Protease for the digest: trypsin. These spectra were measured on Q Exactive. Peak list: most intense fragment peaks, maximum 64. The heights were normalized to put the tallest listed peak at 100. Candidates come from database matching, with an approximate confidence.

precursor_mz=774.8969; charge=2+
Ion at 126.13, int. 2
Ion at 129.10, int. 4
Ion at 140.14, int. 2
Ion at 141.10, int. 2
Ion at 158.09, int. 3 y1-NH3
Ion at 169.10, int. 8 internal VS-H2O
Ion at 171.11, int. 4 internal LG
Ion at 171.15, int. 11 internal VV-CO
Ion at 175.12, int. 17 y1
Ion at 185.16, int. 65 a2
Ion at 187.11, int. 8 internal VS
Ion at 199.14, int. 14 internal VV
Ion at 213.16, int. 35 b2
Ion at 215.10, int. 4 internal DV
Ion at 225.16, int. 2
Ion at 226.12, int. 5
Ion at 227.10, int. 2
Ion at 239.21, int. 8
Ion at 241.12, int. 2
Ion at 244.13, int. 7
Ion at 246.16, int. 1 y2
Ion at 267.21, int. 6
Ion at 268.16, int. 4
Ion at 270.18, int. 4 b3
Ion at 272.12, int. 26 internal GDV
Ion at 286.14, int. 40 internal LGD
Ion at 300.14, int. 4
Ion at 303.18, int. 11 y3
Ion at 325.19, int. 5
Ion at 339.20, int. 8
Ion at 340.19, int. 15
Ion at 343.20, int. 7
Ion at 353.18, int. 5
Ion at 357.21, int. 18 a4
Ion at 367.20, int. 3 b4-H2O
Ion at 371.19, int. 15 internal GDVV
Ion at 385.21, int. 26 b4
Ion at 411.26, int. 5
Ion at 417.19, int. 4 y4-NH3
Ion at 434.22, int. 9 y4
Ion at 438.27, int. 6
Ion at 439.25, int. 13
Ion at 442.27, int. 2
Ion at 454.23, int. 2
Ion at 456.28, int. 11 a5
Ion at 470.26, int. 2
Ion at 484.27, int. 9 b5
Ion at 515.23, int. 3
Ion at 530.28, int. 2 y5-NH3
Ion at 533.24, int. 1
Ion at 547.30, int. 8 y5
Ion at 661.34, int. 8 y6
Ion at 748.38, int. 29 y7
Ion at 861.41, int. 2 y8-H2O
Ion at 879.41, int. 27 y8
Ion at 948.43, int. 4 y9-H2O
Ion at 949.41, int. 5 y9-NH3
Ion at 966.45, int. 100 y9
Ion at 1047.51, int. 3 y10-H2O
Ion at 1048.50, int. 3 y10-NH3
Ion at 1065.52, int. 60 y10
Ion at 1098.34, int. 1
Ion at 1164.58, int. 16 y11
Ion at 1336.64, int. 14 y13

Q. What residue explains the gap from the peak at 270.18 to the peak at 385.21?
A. The peaks are 115.03 apart, matching aspartate (D) with residue mass 115.03.

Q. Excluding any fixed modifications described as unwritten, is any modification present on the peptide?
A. No, nothing to report.

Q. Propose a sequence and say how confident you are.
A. VLGDVVSMSNLMGAR (firm)

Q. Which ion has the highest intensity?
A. m/z 966.45 is y9: the last 9 residues (SMSNLMGAR), charge 1+.

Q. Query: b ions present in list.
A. b2, b3, b4 and b5.